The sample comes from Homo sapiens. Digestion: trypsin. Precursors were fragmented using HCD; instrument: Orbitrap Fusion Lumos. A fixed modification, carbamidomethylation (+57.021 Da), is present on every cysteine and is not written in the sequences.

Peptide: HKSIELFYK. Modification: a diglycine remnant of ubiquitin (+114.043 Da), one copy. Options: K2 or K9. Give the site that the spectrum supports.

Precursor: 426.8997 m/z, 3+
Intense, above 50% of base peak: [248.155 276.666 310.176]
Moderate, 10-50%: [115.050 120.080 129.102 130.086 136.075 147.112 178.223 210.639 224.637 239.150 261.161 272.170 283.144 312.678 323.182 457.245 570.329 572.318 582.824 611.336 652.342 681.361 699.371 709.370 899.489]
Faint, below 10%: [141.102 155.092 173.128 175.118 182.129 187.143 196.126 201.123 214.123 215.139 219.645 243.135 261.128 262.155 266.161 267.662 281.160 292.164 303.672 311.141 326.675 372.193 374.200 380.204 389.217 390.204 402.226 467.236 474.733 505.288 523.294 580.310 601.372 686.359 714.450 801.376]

Localization to K2 is in line with y2 at 310.176, y3 at 457.245 and y4 at 570.329; localization to K9 is not. The modified residue is K2: HK(+114.04)SIELFYK.

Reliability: 0.99
Ion assignments: y1 147.112 | y2 310.176 | y3 457.245 | y4 570.329 | y5 699.371 | y7 899.489 | b2 380.204 | b3 467.236 | b5 709.370 | y1-H2O 129.102 | y1-NH3 130.086 | y2-H2O 292.164 | y5-H2O 681.361 | int. SI-CO 173.128 | int. SI 201.123 | int. IE-CO 215.139 | int. IE 243.135 | int. LF 261.161 | int. FY-CO 283.144 | int. FY 311.141 | int. ELF-H2O 372.193 | int. ELF 390.204 | imm(F) 120.080 | imm(Y) 136.075